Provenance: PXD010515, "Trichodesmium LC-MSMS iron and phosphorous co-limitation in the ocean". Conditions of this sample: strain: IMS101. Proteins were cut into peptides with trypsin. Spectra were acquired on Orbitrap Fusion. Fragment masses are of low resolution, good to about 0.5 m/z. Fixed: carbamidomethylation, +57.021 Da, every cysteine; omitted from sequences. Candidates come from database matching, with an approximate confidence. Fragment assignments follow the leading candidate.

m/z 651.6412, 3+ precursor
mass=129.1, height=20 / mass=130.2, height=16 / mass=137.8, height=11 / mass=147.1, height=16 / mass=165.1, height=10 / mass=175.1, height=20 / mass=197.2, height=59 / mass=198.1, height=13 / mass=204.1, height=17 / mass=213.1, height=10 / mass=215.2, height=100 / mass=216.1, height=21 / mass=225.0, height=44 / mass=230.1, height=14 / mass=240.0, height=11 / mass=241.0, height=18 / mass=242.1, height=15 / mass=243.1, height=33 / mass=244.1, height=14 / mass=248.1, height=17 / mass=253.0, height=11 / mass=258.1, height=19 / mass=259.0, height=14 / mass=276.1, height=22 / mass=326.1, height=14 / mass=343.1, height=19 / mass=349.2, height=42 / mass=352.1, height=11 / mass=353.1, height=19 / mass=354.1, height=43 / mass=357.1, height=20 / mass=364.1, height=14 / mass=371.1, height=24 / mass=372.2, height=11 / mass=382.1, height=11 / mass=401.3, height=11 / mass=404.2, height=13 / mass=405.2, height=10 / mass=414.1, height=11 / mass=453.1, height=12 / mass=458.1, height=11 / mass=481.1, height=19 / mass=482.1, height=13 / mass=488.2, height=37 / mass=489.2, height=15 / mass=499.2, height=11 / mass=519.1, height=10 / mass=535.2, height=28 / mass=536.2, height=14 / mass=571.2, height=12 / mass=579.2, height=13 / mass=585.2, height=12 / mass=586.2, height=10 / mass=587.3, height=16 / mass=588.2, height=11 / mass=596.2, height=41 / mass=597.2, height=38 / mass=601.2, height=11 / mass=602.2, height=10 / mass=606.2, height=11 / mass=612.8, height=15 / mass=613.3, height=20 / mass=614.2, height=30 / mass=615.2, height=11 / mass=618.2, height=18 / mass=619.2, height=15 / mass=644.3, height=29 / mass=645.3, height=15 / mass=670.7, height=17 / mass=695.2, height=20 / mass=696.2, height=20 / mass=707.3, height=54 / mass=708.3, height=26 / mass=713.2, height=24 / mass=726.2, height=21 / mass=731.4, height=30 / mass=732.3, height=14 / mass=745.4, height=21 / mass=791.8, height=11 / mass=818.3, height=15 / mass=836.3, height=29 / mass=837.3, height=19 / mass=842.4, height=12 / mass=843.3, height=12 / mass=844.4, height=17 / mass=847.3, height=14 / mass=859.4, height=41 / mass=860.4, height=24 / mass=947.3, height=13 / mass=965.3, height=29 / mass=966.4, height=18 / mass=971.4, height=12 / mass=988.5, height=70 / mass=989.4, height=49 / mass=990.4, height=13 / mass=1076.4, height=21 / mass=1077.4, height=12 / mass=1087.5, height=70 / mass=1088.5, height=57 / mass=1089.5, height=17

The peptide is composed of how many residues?
It has 17 residues.

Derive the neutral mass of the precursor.
With 1.00728 as the proton mass, (m/z − 1.00728) × 3 = 1951.902 Da.

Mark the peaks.
147.1: y1, 230.1: y2-H2O or a2, 240.0: b2-H2O, 241.0: b2-NH3, 248.1: y2, 258.1: b2, 343.1: a3, 349.2: y3, 353.1: b3-H2O, 354.1: b3-NH3 or y7^2+, 371.1: b3, 481.1: b4-H2O, 499.2: b4, 535.2: y5, 536.2: y5 isotope, 596.2: b5-H2O, 614.2: b5, 615.2: b5 isotope, 695.2: b6-H2O, 707.3: y7, 708.3: y7 isotope, 713.2: b6, 791.8: y14^2+, 836.3: y8, 837.3: y8 isotope, 842.4: b7-H2O, 843.3: b7-NH3, 965.3: y9, 966.4: y9 isotope, 988.5: b8, 989.4: b8 isotope

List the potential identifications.
QELQDVFQEEGDSVTTK
Confidence: confident, 99%

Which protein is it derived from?
RNA-binding region RNP-1 (Tery_4005, Q10XJ6), residues 18 to 34 (other genes whose proteins hold it: 1).